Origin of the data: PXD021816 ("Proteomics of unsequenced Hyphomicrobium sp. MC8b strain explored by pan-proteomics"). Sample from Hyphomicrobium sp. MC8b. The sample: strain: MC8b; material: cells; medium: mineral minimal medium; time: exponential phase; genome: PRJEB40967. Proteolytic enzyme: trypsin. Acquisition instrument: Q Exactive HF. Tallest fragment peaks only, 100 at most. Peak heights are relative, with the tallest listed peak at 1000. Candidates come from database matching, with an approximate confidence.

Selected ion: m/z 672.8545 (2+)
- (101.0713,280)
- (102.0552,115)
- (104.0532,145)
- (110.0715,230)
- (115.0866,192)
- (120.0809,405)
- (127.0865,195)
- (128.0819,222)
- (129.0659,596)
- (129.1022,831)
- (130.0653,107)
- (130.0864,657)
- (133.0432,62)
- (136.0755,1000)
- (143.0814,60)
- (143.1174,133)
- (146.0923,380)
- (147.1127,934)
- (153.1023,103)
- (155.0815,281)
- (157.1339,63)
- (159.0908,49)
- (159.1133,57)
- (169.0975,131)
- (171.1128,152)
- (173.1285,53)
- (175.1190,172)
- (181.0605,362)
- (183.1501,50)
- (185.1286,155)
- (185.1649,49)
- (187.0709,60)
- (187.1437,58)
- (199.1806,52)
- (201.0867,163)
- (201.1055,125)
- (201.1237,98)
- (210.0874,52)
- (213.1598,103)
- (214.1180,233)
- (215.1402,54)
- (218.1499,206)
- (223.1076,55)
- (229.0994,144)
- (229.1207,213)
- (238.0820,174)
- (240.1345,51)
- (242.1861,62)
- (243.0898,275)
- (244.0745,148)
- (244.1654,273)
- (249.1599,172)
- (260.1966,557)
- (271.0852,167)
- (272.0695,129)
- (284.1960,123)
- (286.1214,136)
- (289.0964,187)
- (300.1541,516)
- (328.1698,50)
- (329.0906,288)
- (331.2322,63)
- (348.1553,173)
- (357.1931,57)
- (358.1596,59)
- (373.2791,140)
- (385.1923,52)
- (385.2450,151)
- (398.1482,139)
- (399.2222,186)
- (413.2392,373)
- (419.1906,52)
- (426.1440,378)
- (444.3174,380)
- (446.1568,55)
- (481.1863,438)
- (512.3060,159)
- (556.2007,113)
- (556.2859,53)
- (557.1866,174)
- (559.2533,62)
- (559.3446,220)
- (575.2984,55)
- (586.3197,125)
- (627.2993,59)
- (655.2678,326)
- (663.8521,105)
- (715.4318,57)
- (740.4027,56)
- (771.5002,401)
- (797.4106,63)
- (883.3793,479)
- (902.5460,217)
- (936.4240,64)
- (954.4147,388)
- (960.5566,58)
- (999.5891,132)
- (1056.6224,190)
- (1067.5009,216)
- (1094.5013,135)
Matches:
1) QC[Carbamidomethyl]GPMVLDALIK | almost certain
Elemental formula: C58H101N15O17S2
Calculated mass: 1343.6941 Da
Precursor error: +0.2 ppm
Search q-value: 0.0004
Observed mass: 1343.694 Da
Residues the ladder does not order: Q1-C2, V6-L7
Assigned peaks: 101.0713 is a1 | 104.0532 is imm(M) | 129.1022 is y1-H2O | 130.0864 is y1-NH3 | 133.0432 is imm(C(cam)) | 147.1127 is y1 | 242.1861 is y2-H2O | 260.1966 is y2 | 271.0852 is b2-H2O | 272.0695 is b2-NH3 | 286.1214 is GPM internal | 289.0964 is b2 | 300.1541 is LDA internal | 328.1698 is PMV internal | 329.0906 is b3-NH3 | 373.2791 is y3 | 385.1923 is GPMV internal | 399.2222 is VLDA internal | 413.2392 is LDAL internal | 426.1440 is b4-NH3 | 444.3174 is y4 | 556.2007 is b5-H2O | 557.1866 is b5-NH3 | 559.3446 is y5 | 655.2678 is b6-H2O | 663.8521 is precursor-H2O++ | 771.5002 is y7 | 883.3793 is b8-H2O | 902.5460 is y8 | 954.4147 is b9-H2O | 999.5891 is y9 | 1067.5009 is b10-H2O